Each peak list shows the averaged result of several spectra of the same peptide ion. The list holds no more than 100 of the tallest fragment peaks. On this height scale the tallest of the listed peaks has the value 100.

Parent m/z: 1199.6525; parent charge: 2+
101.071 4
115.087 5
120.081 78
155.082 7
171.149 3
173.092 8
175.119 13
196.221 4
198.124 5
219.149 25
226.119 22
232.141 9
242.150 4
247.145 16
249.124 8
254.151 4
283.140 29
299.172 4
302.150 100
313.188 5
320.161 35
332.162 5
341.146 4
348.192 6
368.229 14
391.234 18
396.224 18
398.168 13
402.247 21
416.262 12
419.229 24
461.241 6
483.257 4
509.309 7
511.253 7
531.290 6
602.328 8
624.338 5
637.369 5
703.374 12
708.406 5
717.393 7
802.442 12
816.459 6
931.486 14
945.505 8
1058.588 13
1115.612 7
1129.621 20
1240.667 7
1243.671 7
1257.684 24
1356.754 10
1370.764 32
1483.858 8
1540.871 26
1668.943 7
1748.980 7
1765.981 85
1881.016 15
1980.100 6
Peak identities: y(1) +R = 175.119; y(2) +G = 232.141; y(4) +GI = 402.247; y(5) +E = 531.290; y(6) +A = 602.328; y(7) +T = 703.374; y(8) +V = 802.442; y(9) +E = 931.486; y(10) +I[+14.0157] = 1058.588; y(11) +A = 1129.621; y(12) +Q = 1257.684; y(13) +I = 1370.764; y(14) +I = 1483.858; y(15) +G = 1540.871; y(16) +Q = 1668.943; y(17) +P = 1765.981; y(18) +D = 1881.016; b(2) +AT = 173.092; b(3) +F = 320.161; b(4) +V = 419.229; y(12)-17 = 1240.667; b(2)-18 = 155.082; b(3)-18 = 302.150; a(4) = 391.234; internal PQ-28 = 198.124; internal FV-28 = 219.149; internal PQ = 226.119; internal IQ = 242.150; internal FV = 247.145; internal TF = 249.124; internal PQG = 283.140; internal QGI = 299.172; internal IQA = 313.188; internal DPQ = 341.146; internal TFV = 348.192; internal PQGI = 396.224; internal DPQG = 398.168; internal FVVD = 461.241; internal PQGII = 509.309; internal PQGIIQ = 637.369; imm(Q) = 101.071; imm(F) = 120.081
Likeliest peptide: ATFVVDPQGIIQAI[+14.0157]EVTAEGIGR (99%)
PTMs: methylation on I14
Calculated monoisotopic mass: 2397.2904 Da
Bonds covered: 20 of 22
Species: Escherichia coli

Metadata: The material is from Escherichia coli. Fragment ions were generated by HCD.